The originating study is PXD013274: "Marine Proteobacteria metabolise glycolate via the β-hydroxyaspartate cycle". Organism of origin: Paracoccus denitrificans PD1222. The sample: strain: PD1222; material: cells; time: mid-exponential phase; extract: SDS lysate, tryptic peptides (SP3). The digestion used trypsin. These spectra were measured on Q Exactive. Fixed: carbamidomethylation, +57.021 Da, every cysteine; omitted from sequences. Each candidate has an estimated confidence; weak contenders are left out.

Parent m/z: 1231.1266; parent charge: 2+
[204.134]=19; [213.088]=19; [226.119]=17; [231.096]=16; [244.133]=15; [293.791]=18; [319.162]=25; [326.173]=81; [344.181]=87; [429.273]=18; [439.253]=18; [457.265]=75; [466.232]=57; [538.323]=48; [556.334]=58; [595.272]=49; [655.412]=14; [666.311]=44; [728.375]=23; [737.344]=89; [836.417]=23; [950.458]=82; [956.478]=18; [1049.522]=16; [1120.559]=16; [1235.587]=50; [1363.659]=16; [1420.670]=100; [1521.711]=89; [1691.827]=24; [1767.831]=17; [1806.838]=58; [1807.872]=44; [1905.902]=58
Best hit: ETLLVVDGLTGQDAVNVAAEFDGK
Probability: 0.99
Lower-ranked matches: n/a
Modifications: none
Chemical formula: C107H173N27O39
Error: +0.1 ppm
Share of listed intensity explained: 89%
Bond coverage: 20 of 23
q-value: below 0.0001
From protein: Signal recognition particle protein (ffh, A1B8V0)
Residues: 217-240
Species: Paracoccus denitrificans
Order not shown by the fragments: E1-T2, G8-L9, G23-K24
Labelled peaks:
204.134  y2
213.088  b2-H2O
231.096  b2
319.162  y3
326.173  b3-H2O
344.181  b3
429.273  a4
439.253  b4-H2O
457.265  b4
466.232  y4
538.323  b5-H2O
556.334  b5
595.272  y5
655.412  b6
666.311  y6
737.344  y7
836.417  y8
950.458  y9
1049.522  y10
1120.559  y11
1235.587  y12
1363.659  y13
1420.670  y14
1521.711  y15
1691.827  y17
1806.838  y18
1905.902  y19